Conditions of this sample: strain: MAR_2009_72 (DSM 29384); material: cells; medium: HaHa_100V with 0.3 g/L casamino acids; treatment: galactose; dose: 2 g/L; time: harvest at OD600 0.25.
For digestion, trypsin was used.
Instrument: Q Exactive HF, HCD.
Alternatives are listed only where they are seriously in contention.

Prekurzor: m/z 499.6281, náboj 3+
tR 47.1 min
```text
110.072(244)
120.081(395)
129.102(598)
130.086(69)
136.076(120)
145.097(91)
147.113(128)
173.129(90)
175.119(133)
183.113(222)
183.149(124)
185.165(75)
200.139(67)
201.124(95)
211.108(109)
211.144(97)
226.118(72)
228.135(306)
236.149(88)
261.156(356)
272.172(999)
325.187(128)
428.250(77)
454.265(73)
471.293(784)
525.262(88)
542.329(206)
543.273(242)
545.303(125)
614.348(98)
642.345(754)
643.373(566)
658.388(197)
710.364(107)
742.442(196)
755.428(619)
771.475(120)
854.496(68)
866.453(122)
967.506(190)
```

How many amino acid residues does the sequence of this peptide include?
14 residues.

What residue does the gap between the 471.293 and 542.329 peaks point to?
The observed gap, 71.036, agrees with the residue mass of alanine (A), 71.037.

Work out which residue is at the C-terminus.
Lysine, K.

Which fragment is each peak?
- 129.102: y1-H2O
- 130.086: y1-NH3
- 147.113: y1
- 173.129: internal-VT-CO
- 183.113: internal-VT-H2O
- 183.149: internal-PI-CO
- 200.139: internal-IN-CO
- 201.124: internal-VT
- 211.144: internal-PI
- 228.135: internal-IN
- 236.149: y4^2+
- 261.156: y2
- 325.187: internal-PIN
- 428.250: b4
- 454.265: y4-NH3
- 471.293: y4
- 525.262: b5-H2O
- 542.329: y5
- 543.273: b5
- 614.348: a6
- 642.345: b6
- 643.373: y6
- 742.442: y7
- 755.428: b7
- 854.496: b8

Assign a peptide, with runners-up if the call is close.
KGEIDVLVTAPINK
P(correct): 0.99